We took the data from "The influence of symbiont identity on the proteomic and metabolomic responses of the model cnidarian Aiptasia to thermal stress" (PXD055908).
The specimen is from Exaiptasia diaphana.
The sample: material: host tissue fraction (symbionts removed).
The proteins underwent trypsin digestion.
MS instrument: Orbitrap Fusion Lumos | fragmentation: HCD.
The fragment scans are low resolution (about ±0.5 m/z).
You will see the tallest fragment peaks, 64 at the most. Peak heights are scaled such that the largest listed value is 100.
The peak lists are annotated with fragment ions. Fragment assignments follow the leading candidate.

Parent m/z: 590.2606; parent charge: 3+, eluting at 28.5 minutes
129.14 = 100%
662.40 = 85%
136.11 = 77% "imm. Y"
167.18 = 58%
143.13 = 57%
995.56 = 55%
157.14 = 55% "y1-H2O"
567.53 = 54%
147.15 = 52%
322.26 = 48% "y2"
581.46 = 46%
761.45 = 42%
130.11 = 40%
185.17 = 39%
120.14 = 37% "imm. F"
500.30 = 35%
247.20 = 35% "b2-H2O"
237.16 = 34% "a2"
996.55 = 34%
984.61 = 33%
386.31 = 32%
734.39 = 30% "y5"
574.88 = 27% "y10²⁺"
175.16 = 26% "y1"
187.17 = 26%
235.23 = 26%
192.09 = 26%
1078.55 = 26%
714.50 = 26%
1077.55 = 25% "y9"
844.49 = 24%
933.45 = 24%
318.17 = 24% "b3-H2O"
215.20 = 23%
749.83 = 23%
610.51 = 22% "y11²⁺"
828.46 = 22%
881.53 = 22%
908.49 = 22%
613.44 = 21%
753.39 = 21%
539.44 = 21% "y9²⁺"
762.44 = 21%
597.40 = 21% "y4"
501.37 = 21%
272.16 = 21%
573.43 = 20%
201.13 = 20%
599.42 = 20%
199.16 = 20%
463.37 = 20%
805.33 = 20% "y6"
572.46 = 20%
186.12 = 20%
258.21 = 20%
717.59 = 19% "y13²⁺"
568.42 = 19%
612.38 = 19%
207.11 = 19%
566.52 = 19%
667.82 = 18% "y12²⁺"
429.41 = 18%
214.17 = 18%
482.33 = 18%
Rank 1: YTAVDAAGNTAHC(cam)DFR - confident
PTMs: carbamidomethylation on C13 | Molecular formula: C74H109N23O26S | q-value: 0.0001 | Protein's organism: Exaiptasia diaphana | Observed mass: 1767.760 Da